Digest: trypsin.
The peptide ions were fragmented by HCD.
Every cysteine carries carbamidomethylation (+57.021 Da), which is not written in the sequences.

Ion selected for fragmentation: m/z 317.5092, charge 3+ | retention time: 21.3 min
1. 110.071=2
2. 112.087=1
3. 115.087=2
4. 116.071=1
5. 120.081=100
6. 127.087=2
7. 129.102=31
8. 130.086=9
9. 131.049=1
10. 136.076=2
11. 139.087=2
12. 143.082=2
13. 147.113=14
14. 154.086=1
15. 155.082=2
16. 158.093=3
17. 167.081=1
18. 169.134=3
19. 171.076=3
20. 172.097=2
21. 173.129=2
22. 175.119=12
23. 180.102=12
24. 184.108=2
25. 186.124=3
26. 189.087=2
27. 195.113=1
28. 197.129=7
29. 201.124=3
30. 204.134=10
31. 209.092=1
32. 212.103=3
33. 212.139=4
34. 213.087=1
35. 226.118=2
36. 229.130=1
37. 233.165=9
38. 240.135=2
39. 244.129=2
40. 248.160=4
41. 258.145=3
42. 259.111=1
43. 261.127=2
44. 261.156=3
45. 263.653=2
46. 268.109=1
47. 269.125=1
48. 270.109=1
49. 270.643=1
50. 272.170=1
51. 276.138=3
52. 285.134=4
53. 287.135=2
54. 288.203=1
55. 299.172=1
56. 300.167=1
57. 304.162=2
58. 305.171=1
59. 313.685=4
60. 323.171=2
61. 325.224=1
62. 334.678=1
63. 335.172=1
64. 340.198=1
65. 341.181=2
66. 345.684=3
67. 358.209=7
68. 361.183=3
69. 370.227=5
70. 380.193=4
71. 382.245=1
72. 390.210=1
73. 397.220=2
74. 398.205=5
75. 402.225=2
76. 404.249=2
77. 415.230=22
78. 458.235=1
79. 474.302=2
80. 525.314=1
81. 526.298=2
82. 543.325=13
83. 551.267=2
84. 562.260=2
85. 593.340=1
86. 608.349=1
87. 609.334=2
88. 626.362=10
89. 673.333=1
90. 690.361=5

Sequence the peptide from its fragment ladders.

For precursor m/z 317.5092 and charge 3+: neutral mass 949.506 Da.

y ions in order from the C-terminus, measured from water plus a proton (19.018):
y1 147.113: +128.095 = K
y3 358.209: +211.096 = a gap that could be N + P
y4 415.230: +57.021 = G
y5 543.325: +128.095 = K
MH+ - last y ion: 407.19 = a gap (residues unknown)

The b ions, taken from the N-terminus, build up from a proton (1.007):
b2 261.156: +260.149 = a gap that could be F + L/I
b 690.361: +429.205 = a gap (residues unknown)
Delta (MH+ - H2O - last b): 242.14 = a gap that could be E + L/I, or K + N

Joining the ladders at b 261.156 and y 543.325: 147.04 = M(+15.99)
Joining the ladders at b 690.361 and y 358.209: 97.05 = P
Joining the ladders at b 690.361 and y 147.113: 114.05 = N

Sequence with mass gaps: [gap 260.149]M(ox)KGPNK.

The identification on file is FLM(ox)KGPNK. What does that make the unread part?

FL weighs 260.152, for the gap of 260.149.
The whole peptide comes to 949.506 Da, against 949.506 measured.

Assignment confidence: 99%
Ions assigned: imm. F (120.081), int(GP-CO) (127.087), y1-H2O (129.102), y1-NH3 (130.086), y1 (147.113), int(GP) (155.082), int(PN-CO) (184.108), int(KG) (186.124), int(PN) (212.103), a2 (233.165), y2-NH3 (244.129), int(LM(ox)) (261.127), b2 (261.156), y5-NH3++ (263.653), int(GPN) (269.125), y5++ (272.170), int(M(ox)K) (276.138), y3-H2O (340.198), y3-NH3 (341.181), b6++ (345.684), y3 (358.209), y7-CH4SO++ (370.227), y4-H2O (397.220), y4-NH3 (398.205), y7++ (402.225), y4 (415.230), y5-NH3 (526.298), y5 (543.325), y6-CH4SO (626.362), b6-NH3 (673.333), b6 (690.361)